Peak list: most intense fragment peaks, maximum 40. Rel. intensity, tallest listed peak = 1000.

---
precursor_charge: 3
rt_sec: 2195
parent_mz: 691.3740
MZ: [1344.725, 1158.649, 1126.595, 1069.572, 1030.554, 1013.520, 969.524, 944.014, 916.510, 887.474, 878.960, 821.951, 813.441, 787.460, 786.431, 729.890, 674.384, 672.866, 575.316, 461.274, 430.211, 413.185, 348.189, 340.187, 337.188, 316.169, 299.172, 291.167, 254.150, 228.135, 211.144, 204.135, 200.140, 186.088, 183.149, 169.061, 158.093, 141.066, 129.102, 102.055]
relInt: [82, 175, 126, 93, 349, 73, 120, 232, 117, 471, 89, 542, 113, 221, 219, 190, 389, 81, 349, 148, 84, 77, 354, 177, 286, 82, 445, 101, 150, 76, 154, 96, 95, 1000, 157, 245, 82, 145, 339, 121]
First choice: ANLMALNWKNEIVNIGSGK
Posterior probability: 99%
Runners-up: n/a
Chemical formula: C91H150N26O27S
Calculated mass: 2071.0884 Da
Mass error: +5.7 ppm
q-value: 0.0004
From protein: UDP-glucose 4-epimerase related (MMP1090, Q6LYA1)
Position in protein: 229-247
Measured neutral mass: 2071.100 Da
Annotated peaks: 186.088 b2+ | 821.951 y15++ | 887.474 y16++ | 299.172 b3+ | 674.384 y7+ | 348.189 y4+ | 1030.554 y10+ | 575.316 y6+ | 129.102 y1-H2O+ | 169.061 b2-NH3+ | 944.014 y17++ | 786.431 y14++ | 729.890 y13++ | 1158.649 y11+ | 461.274 y5+ | 102.055 imm E | 916.510 y9+ | 813.441 y15-NH3++ | 291.167 y3+ | 204.135 y2+ | 200.140 NL-CO internal | 878.960 y16-NH3++ | 430.211 b4+ | 316.169 LMA internal | 1344.725 y12+ | 158.093 a2+ | 672.866 y12++ | 413.185 b4-NH3+ | 228.135 NL internal | 1013.520 y10-NH3+

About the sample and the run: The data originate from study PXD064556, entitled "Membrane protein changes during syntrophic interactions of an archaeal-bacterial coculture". The study's record names Nitratidesulfovibrio vulgaris str. Hildenborough and Methanococcus maripaludis S2. Conditions of this sample: treatment: monoculture; material: whole cells; medium: CCMA medium, anaerobic, 37 °C; time: stationary phase. Protease for the digest: trypsin. The fragmentation method was HCD, and the measurements were made on Orbitrap Exploris 480.